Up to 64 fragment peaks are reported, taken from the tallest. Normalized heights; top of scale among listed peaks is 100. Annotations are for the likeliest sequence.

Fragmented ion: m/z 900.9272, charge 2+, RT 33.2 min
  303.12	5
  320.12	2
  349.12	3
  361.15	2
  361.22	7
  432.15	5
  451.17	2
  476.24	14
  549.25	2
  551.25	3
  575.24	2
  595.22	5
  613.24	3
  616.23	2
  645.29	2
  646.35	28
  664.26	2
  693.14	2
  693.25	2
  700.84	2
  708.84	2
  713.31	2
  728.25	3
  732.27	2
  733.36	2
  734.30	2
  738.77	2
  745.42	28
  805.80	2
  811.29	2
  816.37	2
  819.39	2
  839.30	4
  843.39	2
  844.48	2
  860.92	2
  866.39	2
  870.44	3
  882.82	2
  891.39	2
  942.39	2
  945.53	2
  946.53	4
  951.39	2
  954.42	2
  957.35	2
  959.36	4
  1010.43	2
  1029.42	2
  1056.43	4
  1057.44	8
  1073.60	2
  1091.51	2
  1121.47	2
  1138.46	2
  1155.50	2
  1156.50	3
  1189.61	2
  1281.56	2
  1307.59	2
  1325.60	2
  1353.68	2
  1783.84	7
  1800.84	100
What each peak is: b4 = 349.12; y3 = 361.22; b5-H2O = 432.15; y4 = 476.24; b6-H2O = 595.22; b6 = 613.24; y6 = 646.35; b7-CH4SO = 664.26; b7 = 728.25; y7 = 745.42; b8-NH3 = 839.30; y8 = 844.48; y9 = 945.53; b9 = 957.35; b10 = 1056.43; y10 = 1073.60; b11-NH3 = 1138.46; b11 = 1155.50; b11 isotope = 1156.50; b13-H2O = 1307.59; b13 = 1325.60; precursor = 1800.84
Matches:
- SGGM(ox)TYDQTVVGLDVSR: high
Molecular formula: C74H121N21O29S; Calculated mass: 1799.8360 Da; Explained intensity: 69%; Cleavages seen: 9 of 16; Source protein: TonB-dependent outer membrane receptor (CCNA_01738, A0A0H3C848); Protein positions: 376-392; Observed mass: 1799.840 Da; Stretches of unproven order: S1-M4, T5-Y6, G12-L13, V15-R17

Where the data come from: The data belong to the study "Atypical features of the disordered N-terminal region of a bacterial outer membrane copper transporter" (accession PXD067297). Sample from Caulobacter vibrioides NA1000. Sample conditions: strain: NA1000; medium: PYE. Peptides were generated by digestion with trypsin. The instrument in this experiment was timsTOF Pro.